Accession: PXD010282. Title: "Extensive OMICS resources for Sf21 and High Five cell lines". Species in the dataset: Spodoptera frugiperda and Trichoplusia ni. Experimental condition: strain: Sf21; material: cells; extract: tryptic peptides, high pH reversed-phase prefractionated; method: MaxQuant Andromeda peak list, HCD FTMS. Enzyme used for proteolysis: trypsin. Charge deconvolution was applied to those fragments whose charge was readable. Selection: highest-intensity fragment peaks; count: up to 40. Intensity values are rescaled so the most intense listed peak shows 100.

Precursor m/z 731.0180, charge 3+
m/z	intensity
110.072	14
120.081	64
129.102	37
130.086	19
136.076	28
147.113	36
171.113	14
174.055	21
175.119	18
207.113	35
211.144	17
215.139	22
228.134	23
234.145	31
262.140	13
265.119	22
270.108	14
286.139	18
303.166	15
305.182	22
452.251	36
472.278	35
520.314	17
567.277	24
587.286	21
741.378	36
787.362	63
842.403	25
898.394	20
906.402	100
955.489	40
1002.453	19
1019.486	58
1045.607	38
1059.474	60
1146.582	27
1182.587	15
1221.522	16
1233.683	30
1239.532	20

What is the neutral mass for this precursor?
Result 2190.032 Da; calc: (m/z − 1.00728) × 3.

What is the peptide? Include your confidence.
1. KPM(+15.99)DVFGDLLGSQGYDFASK [99%]

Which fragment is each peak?
y1: 147.113
y2: 234.145
y3: 305.182
y4: 452.251
y5: 567.277
y7: 787.362
y9: 1002.453
y10: 1059.474
b5: 587.286
b8: 906.402
b9: 1019.486
y1-18: 129.102
y1-17: 130.086
y8-17: 898.394
b8-64: 842.403
b9-64: 955.489
internal-LG: 171.113
internal-GDL: 286.139
imm. F: 120.081
imm. Y: 136.076

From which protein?
Cyclin-G-associated kinase (LOC118262157, A0A9R0E2S4, Spodoptera frugiperda), residues 1039 to 1058; the same sequence is also encoded elsewhere (other genes: 1).

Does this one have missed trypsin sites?
None were missed.

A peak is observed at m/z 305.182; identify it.
m/z 305.182 is y3: the last 3 residues (ASK), charge 1+.

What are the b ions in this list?
b5, b8 and b9.